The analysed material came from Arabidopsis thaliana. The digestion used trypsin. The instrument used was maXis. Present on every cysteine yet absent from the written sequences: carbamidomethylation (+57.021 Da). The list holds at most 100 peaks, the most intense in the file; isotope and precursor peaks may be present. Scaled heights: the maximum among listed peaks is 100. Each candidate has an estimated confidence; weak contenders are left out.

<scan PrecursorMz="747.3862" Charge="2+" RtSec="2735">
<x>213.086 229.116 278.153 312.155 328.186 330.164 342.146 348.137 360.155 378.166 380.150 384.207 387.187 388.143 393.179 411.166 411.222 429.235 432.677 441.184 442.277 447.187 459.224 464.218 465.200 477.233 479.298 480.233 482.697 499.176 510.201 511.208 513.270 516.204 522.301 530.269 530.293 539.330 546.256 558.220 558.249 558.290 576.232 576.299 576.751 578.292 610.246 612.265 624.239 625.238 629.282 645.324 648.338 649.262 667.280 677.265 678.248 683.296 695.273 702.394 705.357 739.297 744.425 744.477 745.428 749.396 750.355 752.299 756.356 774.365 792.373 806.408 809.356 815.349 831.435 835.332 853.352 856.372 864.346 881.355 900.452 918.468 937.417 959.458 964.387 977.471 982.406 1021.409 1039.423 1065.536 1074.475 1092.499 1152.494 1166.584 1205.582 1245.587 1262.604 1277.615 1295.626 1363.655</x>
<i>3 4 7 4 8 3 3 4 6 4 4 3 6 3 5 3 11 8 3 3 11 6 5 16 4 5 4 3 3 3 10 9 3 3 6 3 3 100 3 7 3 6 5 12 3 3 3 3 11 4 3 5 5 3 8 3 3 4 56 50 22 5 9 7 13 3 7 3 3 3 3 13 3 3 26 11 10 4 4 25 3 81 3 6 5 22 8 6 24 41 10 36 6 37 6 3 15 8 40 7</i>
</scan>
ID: VVETFSEYPPLGR - confident
Mods: none
Elemental formula: C69H104N16O21
Theoretical neutral mass: 1492.7562 Da
Mass error: +1.1 ppm
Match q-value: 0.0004
Observed mass: 1492.758 Da
Order not shown by the fragments: P10-R13
Assignments: 229.116 int(VE) | 312.155 int(VET-H2O) | 328.186 b3 | 330.164 int(VET) | 360.155 int(ETF-H2O) | 378.166 int(ETF) | 411.222 b4-H2O | 429.235 b4 | 442.277 y4 | 465.200 int(ETFS) | 477.233 int(VETF) | 522.301 y5-NH3 | 539.330 y5 | 558.290 b5-H2O | 576.299 b5 | 645.324 b6-H2O | 702.394 y6 | 774.365 b7-H2O | 792.373 b7 | 831.435 y7 | 900.452 y8-H2O | 918.468 y8 | 1065.536 y9 | 1166.584 y10 | 1277.615 y11-H2O | 1295.626 y11